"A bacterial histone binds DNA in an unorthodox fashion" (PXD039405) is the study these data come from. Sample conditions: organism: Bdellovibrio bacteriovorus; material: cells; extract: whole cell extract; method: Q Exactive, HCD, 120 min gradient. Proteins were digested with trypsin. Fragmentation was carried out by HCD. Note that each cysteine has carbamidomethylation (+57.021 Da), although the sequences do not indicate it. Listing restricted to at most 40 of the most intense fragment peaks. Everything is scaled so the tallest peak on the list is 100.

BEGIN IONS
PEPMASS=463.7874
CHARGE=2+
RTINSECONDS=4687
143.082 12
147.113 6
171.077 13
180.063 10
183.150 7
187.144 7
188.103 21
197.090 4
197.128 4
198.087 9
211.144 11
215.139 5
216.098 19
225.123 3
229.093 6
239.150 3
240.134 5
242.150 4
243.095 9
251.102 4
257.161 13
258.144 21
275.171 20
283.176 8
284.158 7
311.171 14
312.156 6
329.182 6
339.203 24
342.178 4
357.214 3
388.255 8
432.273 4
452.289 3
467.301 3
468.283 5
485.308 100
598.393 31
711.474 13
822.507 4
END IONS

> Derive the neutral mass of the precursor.
925.560 Da, obtained as 2 × (m/z − 1.00728).

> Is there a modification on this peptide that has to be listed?
No.

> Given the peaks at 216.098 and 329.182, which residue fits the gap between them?
Spacing 113.084 -> leucine or isoleucine (L/I), residue mass 113.084.

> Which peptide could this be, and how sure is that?
NTLIPLQK, 99%

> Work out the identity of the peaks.
147.113 -> y1, 183.150 -> internal IP-28, 187.144 -> internal TL-28, 188.103 -> a2, 197.128 -> internal TL-18, 198.087 -> b2-18, 211.144 -> internal IP, 215.139 -> internal TL, 216.098 -> b2, 242.150 -> internal LQ, 257.161 -> y2-18, 258.144 -> y2-17, 275.171 -> y2, 311.171 -> b3-18, 312.156 -> b3-17, 329.182 -> b3, 339.203 -> internal PLQ, 388.255 -> y3, 452.289 -> internal IPLQ, 467.301 -> y4-18, 468.283 -> y4-17, 485.308 -> y4, 598.393 -> y5, 711.474 -> y6

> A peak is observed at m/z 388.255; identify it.
The identity of the m/z 388.255 peak is y3: the last 3 residues (LQK), charge 1+.

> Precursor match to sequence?
Theory gives m/z 463.7871; the error is then +0.6 ppm.

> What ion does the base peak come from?
What appears at m/z 485.308 is y4, namely the last 4 residues (PLQK), charge 1+.